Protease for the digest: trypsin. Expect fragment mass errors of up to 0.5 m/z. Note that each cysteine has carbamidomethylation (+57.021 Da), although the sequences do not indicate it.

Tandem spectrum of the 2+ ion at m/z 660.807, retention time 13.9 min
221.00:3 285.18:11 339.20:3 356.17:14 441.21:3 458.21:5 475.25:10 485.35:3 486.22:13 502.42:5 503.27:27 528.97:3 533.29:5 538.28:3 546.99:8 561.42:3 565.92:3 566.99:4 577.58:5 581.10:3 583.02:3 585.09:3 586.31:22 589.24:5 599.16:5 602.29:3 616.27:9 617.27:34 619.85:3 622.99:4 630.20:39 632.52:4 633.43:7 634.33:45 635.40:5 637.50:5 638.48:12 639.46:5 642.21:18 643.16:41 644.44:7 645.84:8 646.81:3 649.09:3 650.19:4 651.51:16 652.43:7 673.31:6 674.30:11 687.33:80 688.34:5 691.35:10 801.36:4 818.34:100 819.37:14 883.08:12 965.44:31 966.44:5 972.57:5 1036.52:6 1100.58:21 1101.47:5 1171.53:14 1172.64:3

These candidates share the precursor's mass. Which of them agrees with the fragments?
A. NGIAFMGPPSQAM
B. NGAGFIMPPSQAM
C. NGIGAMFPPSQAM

Option A, NGIAFMGPPSQAM.

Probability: 99%
Annotated peaks:
221.00 → y2+
533.29 → y5+
630.20 → y6+
687.33 → y7+
818.34 → y8+
965.44 → y9+
1036.52 → y10+
285.18 → b3+
356.17 → b4+
503.27 → b5+
634.33 → b6+
691.35 → b7+
972.57 → b10+
1100.58 → b11+
1171.53 → b12+
801.36 → y8-NH3+
339.20 → b4-NH3+
485.35 → b5-H2O+
486.22 → b5-NH3+
616.27 → b6-H2O+
617.27 → b6-NH3+
673.31 → b7-H2O+
674.30 → b7-NH3+
475.25 → a5+
635.40 → b6+ iso1
688.34 → y7+ iso1
819.37 → y8+ iso1
966.44 → y9+ iso1
1101.47 → b11+ iso1
1172.64 → b12+ iso1